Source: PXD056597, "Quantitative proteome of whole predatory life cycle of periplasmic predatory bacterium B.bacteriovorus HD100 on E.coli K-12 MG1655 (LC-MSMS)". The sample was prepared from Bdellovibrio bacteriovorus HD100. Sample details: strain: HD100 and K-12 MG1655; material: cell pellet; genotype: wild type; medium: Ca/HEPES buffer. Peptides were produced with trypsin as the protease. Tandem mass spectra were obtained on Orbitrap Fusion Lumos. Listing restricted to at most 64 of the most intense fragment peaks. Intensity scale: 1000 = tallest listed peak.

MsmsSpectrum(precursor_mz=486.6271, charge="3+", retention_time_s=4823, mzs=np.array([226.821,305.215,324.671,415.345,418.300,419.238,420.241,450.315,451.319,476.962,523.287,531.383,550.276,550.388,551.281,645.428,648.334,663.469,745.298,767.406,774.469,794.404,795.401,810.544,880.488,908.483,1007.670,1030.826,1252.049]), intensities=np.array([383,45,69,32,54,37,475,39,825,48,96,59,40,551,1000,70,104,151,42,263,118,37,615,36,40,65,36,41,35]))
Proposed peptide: [+304.2071]-DMPFLVK[+304.2071] (prob. 99%)
Error: -1.0 ppm; Share of listed intensity explained: 79%; Bond coverage: 6 of 6; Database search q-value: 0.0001; Species: Bdellovibrio bacteriovorus; Neutral mass: 1456.859 Da; Order not shown by the fragments: none
Peak annotations: 305.215 = intact tag, 420.241 = b1, 451.319 = y1, 523.287 = a2, 550.388 = y2, 551.281 = b2, 648.334 = b3, 663.469 = y3, 767.406 = a4, 795.401 = b4, 810.544 = y4, 880.488 = a5, 908.483 = b5